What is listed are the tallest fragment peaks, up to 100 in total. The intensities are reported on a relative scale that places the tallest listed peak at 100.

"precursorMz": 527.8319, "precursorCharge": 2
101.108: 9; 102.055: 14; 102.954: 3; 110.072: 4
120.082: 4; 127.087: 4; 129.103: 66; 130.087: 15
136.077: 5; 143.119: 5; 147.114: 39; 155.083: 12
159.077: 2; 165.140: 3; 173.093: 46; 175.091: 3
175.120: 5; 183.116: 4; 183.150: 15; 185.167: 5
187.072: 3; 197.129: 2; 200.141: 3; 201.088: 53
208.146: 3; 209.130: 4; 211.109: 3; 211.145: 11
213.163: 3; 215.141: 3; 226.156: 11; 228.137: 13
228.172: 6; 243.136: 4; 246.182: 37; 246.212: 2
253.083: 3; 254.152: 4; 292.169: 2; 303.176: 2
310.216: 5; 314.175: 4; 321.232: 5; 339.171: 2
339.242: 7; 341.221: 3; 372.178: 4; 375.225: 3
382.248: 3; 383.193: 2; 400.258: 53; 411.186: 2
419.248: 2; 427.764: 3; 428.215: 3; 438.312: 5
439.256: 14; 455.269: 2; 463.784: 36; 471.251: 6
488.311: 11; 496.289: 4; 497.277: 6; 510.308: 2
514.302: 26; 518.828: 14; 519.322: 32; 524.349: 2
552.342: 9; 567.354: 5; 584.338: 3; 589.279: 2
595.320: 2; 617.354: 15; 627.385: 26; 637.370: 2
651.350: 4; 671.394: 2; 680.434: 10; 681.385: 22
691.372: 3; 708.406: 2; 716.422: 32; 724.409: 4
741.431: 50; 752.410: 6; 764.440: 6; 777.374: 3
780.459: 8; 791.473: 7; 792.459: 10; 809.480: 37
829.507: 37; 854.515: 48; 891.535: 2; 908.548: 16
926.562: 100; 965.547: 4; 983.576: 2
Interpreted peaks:
147.114 → y1
246.182 → y2
375.225 → y3
488.311 → y4
617.354 → y5
716.422 → y6
829.507 → y7
926.562 → y8
463.784 → y8++
226.156 → b2
339.242 → b3
438.312 → b4
567.354 → b5
680.434 → b6
809.480 → b7
908.548 → b8
129.103 → y1-H2O
130.087 → y1-NH3
228.172 → y2-H2O
455.269 → y8-NH3++
208.146 → b2-H2O
209.130 → b2-NH3
321.232 → b3-H2O
211.145 → b4-NH3++
791.473 → b7-H2O
792.459 → b7-NH3
101.108 → a1
518.828 → precursor-H2O++
519.322 → precursor-NH3++
185.167 → LV-CO internal
213.163 → LV internal
215.141 → EL-CO internal
243.136 → EL internal
310.216 → PLV internal
372.178 → ELE internal
439.256 → PLVE internal
471.251 → VELE internal
552.342 → PLVEL internal
681.385 → PLVELE internal
102.055 → Imm-E
Proposed peptide: KPLVELEVK 99%
PTMs: none
Monoisotopic mass: 1053.6434 Da
Error: +5.5 ppm
Share of listed intensity explained: 57%
Cleavages seen: 8 of 8
Protein match: Nitrogen fixation protein NifU (nifU, A0A4P6HJT1)
Position in protein: 192-200
Observed mass: 1053.649 Da
Residues the ladder does not order: none
Another precursor seems to contribute: AELNINPGVK/2 at m/z 527.80, with b2 201.088, b3 314.175, y4 400.258, b4 428.215, y5 514.302, y6 627.385, y7 741.431, y8 854.515

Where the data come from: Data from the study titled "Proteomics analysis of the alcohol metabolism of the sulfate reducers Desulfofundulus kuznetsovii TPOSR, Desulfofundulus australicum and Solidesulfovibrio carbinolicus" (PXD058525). Sample details: material: cells; genotype: wild type; treatment: electron donor: methanol; dose: 20 mM; medium: sulfate basal medium with cobalt and vitamin B12; time: mid-exponential phase. Proteins were cut into peptides with trypsin. The peptide ions were fragmented by HCD; the mass spectrometer was Orbitrap Exploris 480.